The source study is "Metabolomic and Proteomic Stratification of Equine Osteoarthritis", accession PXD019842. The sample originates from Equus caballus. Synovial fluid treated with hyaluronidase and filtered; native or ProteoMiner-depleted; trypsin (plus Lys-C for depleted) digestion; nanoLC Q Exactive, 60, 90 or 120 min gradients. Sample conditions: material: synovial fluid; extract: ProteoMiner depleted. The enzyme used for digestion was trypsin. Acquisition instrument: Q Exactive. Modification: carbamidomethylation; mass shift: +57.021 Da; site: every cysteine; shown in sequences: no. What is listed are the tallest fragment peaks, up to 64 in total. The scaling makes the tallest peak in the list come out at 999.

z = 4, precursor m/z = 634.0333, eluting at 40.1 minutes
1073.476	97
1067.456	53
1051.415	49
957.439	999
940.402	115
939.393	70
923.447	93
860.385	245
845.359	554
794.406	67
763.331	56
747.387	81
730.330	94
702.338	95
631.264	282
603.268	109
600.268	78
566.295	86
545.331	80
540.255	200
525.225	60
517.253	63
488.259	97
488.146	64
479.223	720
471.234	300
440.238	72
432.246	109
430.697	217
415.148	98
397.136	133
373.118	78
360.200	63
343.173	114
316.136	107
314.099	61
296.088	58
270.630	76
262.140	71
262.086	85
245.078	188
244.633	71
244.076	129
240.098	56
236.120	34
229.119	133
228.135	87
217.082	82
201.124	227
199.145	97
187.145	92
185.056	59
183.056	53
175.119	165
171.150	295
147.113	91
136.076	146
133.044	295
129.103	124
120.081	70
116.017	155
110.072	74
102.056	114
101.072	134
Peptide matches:
#1 RGEQCVDIDECTIPPYCHQR [0.99]
Calculated monoisotopic mass: 2532.0944 Da
Intensity explained: 65%
Bond coverage: 12 of 19
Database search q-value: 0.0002
Source protein: EGF-containing fibulin-like extracellular matrix protein 1 (EFEMP1, F6PVG3)
Residues: 329-348
Neutral mass: 2532.104 Da
Matched peaks: {"101.072": "imm Q", "102.056": "imm E", "110.072": "imm H", "133.044": "imm C(cam)", "136.076": "imm Y", "175.119": "y1+", "201.124": "internal DI-CO", "217.082": "internal DE-CO", "229.119": "internal DI", "236.120": "b4++", "244.076": "internal CT-H2O", "245.078": "internal DE", "262.086": "internal CT", "316.136": "b5++", "343.173": "b3+", "430.697": "y6++", "440.238": "y3+", "471.234": "b4+", "479.223": "y7++", "600.268": "y4+", "603.268": "a5+", "631.264": "b5+", "702.338": "a6+", "730.330": "b6+", "763.331": "y5+", "845.359": "b7+", "860.385": "y6+", "957.439": "y7+", "1073.476": "b9+"}